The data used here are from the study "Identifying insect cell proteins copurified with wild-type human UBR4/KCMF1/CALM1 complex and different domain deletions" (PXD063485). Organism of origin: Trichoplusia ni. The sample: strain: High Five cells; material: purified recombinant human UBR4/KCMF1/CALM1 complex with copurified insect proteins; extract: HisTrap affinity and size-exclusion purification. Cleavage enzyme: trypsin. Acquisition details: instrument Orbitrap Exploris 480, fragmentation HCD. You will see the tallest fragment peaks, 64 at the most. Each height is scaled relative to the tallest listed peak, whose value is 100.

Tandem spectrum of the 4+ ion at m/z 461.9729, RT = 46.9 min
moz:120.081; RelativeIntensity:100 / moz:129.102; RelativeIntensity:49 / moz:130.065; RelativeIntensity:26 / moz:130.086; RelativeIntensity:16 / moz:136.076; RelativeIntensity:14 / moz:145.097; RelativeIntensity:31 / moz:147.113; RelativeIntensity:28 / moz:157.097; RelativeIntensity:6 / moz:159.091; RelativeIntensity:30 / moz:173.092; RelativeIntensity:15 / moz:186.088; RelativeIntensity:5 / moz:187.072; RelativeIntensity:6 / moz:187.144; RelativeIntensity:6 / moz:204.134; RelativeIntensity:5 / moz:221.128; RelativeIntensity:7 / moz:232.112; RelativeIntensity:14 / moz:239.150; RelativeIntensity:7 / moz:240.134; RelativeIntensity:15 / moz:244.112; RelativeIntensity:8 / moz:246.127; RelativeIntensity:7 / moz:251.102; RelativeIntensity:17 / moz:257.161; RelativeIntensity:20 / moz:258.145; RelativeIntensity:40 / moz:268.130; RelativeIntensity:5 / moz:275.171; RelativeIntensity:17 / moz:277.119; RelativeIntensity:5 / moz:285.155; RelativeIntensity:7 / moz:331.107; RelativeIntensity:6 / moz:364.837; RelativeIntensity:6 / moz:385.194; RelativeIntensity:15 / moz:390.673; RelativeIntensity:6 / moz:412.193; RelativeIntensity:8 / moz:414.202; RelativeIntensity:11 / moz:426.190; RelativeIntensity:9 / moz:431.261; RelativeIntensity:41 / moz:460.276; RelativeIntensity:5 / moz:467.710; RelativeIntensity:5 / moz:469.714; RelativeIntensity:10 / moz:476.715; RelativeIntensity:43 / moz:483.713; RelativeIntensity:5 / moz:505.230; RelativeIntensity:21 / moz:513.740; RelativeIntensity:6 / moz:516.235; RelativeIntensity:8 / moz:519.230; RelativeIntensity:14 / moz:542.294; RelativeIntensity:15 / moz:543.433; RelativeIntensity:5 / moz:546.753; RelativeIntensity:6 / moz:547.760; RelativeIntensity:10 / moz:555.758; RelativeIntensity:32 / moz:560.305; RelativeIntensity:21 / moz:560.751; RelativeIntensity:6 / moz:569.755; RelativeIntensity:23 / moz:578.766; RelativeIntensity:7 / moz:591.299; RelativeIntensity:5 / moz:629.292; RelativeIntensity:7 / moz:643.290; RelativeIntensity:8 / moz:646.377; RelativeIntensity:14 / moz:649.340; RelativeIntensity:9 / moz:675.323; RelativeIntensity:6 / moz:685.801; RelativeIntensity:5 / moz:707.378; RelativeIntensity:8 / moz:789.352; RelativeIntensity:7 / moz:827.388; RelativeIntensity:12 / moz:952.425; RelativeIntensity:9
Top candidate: TANEHRNEWFEGVQK [near certain]
PTMs: none | Precursor error: +1.3 ppm | Bonds covered: 9 of 14 | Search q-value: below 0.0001 | Protein: Uncharacterized protein LOC113496173 isoform X1 (LOC113496173, A0A7E5VRZ5) | Residues the ladder does not order: T1-A2, N3-H5, R6-N7, G12-V13
Annotated peaks: imm(F) 120.081 | y1-H2O 129.102 | y1-NH3 130.086 | a2 145.097 | y1 147.113 | internal GV 157.097 | imm(W) 159.091 | b2 173.092 | internal AN 186.088 | internal EG 187.072 | y2-H2O 257.161 | y2-NH3 258.145 | y2 275.171 | b5++ 277.119 | internal GVQ 285.155 | b7++ 412.193 | y4 431.261 | b8-H2O++ 467.710 | b8++ 476.715 | y5-H2O 542.294 | y5 560.305 | b9-H2O++ 560.751 | b9++ 569.755 | b10++ 643.290 | y6 707.378 | b8 952.425